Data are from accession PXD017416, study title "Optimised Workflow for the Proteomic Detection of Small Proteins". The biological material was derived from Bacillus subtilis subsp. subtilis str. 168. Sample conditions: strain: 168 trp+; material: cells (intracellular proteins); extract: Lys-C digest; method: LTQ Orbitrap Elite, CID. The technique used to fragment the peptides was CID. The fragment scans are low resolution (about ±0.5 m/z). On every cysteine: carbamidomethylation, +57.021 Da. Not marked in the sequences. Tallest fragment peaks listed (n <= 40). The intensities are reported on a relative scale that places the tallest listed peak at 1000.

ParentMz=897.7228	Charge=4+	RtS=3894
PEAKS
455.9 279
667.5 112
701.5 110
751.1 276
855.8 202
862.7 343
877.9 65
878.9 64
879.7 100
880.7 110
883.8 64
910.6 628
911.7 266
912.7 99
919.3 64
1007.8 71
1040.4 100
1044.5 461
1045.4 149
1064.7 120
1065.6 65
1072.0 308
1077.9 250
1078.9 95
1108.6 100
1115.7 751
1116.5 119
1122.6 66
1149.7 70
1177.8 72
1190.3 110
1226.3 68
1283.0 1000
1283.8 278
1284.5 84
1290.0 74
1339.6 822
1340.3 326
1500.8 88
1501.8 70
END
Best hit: DVTGFVLGGHGDDMVPLVRYSYAGGIPLETLIPK as its M+1 isotope
Reliability: 35%
Neutral mass: 3586.862 Da (M+1 peak)
What each peak is:
455.9: y8 2+
701.5: b14 2+
751.1: b15 2+
855.8: b17 2+ or b25 3+
910.6: y8
911.7: y8 iso1
1040.4: b11
1044.5: y19 2+
1077.9: b31 3+
1108.6: b21 2+
1115.7: b32 3+
1190.3: b22 2+
1283.0: b25 2+
1339.6: b26 2+
1500.8: b15
1501.8: b15 iso1